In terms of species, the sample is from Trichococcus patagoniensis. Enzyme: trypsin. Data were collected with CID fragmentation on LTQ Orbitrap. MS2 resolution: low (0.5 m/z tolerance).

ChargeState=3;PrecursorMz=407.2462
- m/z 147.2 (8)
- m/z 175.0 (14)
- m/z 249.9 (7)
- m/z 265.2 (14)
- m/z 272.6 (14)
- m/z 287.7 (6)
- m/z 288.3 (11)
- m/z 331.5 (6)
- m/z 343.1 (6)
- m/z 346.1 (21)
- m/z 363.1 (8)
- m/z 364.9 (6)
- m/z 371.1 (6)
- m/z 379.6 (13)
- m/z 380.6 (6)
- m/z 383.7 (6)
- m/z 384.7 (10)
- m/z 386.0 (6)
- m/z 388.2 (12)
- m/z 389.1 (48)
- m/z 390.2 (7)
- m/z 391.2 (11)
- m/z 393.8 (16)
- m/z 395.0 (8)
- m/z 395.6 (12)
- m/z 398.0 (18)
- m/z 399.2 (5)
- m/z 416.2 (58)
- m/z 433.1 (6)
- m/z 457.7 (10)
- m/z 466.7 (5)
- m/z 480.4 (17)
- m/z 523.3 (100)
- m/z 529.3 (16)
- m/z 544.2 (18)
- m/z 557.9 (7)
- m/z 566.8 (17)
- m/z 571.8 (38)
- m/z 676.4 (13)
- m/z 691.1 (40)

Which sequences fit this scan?
SSGKIAFLQLR, 99%

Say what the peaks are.
y1 or b2 at 175.0 | y4++ at 265.2 | b6++ at 272.6 | y2 at 288.3 | b4-NH3 at 343.1 | b7++ at 346.1 | b8-H2O++ at 393.8 | y3 at 416.2 | b9-H2O++ at 457.7 | b9++ at 466.7 | y9++ or b10++ at 523.3 | y4 at 529.3 | b6 at 544.2 | y10++ at 566.8 | y5 at 676.4 | b7 at 691.1

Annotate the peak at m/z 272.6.
m/z 272.6, ion b6++, the first 6 residues (SSGKIA), charge 2+.